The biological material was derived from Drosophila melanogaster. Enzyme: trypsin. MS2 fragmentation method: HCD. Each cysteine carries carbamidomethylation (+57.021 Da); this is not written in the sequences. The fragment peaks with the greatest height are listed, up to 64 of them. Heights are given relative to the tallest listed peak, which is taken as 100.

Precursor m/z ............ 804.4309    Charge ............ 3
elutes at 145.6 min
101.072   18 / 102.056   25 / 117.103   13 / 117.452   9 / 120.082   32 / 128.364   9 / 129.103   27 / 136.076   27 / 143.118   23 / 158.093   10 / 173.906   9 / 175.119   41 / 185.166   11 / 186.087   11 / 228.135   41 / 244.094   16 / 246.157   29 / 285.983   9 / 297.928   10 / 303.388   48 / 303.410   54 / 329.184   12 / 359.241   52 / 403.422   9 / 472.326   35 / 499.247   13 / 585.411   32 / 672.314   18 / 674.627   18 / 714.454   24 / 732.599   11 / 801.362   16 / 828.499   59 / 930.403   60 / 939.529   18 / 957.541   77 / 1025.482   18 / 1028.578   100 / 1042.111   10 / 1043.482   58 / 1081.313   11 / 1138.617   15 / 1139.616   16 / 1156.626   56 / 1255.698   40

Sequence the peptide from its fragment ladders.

With a charge of 3+, the precursor at m/z 804.4309 amounts to 2410.271 Da as a neutral molecule.

y fragments, read from the C-terminus, starting with one water and one proton (19.018):
y1 175.119: +156.101 = R
y2 246.157: +71.038 = A
y3 359.241: +113.084 = L/I
y4 472.326: +113.085 = L/I
y5 585.411: +113.085 = L/I
y6 714.454: +129.043 = E
y7 828.499: +114.045 = N
y8 957.541: +129.042 = E
y9 1028.578: +71.037 = A
y10 1156.626: +128.048 = Q
y11 1255.698: +99.072 = V
Delta (MH+ - last y): 1155.58 = an open gap

b series | from N-terminus | start H+ (1.007):
b ion 228.135: +227.128 = a gap that fits A + R, or L/I + N, or Q + V (order open)
b ion 672.314: +444.179 = an open gap
b ion 801.362: +129.048 = E
b ion 930.403: +129.041 = E
b ion 1043.482: +113.079 = L/I

Between the cleavages of b 1043.482 and y 1255.698, by the precursor mass: 113.11 = L/I

Result: [227.128][444.179]EELLVQAENELLLAR, incomplete where a mass is shown. L is written for L/I.

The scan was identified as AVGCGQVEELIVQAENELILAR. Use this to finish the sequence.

227.128: AVG, 227.127 by calculation
444.179: C[+57.0215]GQV, 444.179 by calculation
Peptide mass: 2410.253 Da (calculated).

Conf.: 99%
Ion assignments:
y9 1028.578
y8 957.541
b9 930.403
y7 828.499
b10 1043.482
y10 1156.626
y3 359.241
b3 228.135
y1 175.119
y11 1255.698
y4 472.326
y5 585.411
y2 246.157
imm. E 102.056
y6 714.454
a2 143.118
y8-H2O 939.529
imm. Q 101.072
b10-H2O 1025.482
b7 672.314
b8 801.362
int(EN) 244.094
y10-NH3 1139.616
y10-H2O 1138.617
int(GQ) 186.087
y1-NH3 158.093